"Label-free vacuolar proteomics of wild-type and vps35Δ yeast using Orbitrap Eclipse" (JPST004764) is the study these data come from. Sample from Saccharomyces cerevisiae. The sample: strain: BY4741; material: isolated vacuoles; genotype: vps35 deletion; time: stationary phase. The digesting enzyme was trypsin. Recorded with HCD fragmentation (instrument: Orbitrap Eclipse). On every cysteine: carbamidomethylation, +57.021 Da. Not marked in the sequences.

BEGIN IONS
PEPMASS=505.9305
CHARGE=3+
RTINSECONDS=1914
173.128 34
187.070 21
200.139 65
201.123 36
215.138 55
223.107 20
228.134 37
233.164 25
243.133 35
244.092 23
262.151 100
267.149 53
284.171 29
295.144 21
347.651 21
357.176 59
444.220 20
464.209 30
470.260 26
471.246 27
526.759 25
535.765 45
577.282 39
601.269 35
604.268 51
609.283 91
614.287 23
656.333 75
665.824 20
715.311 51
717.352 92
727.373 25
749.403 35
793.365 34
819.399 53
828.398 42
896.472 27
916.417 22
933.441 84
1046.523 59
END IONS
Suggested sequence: IENIINYGDSIHK, 0.99
Formula: C67H106N18O22
Precursor mass error: -2.1 ppm
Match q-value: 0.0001
Source protein: Glucan 1,3-beta-glucosidase 2 (EXG2, P52911)
Protein positions: 351-363
Taxon: Saccharomyces cerevisiae
Measured neutral mass: 1514.770 Da
Fragment assignments: 284.171 -> y2; 656.333 -> y6; 819.399 -> y7; 933.441 -> y8; 1046.523 -> y9; 243.133 -> b2; 357.176 -> b3; 470.260 -> b4; 916.417 -> y8-NH3; 215.138 -> a2
Likely co-fragmented peptide: ADIM[Oxidation]ELLNHSDSR (3+, m/z 506.24): 187.070 -> b2; 262.151 -> y2; 464.209 -> y4; 601.269 -> y5; 715.311 -> y6; 828.398 -> y7